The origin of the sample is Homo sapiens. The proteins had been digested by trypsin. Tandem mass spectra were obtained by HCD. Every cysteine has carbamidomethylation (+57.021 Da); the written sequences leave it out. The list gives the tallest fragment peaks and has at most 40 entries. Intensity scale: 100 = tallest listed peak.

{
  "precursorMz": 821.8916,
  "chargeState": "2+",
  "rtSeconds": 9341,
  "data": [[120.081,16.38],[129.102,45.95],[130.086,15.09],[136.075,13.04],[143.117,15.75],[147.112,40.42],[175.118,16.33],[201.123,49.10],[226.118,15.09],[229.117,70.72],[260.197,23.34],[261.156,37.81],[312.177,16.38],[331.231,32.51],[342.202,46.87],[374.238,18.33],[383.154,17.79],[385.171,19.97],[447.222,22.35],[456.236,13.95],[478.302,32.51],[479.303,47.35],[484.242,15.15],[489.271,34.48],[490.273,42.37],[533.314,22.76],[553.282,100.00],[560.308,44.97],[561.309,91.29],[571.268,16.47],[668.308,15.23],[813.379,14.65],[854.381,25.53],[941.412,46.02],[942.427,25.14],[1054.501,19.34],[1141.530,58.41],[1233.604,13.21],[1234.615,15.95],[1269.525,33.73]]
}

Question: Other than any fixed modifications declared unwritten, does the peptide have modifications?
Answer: No, there is none to report.

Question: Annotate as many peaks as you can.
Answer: 175.118 = y1; 201.123 = a2; 229.117 = b2; 385.171 = b4-H2O; 456.236 = y4; 484.242 = b5-H2O; 553.282 = y5; 571.268 = y10²⁺; 668.308 = y6; 813.379 = prec-NH3²⁺; 854.381 = y7; 941.412 = y8; 1054.501 = y9; 1141.530 = y10

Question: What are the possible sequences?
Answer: DLSSVSLSWDPSHGR
Confidence in the match: 99%

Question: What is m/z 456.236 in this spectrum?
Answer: The identity of the m/z 456.236 peak is y4: the last 4 residues (SHGR), charge 1+.

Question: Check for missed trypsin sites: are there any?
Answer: Missed sites: 0.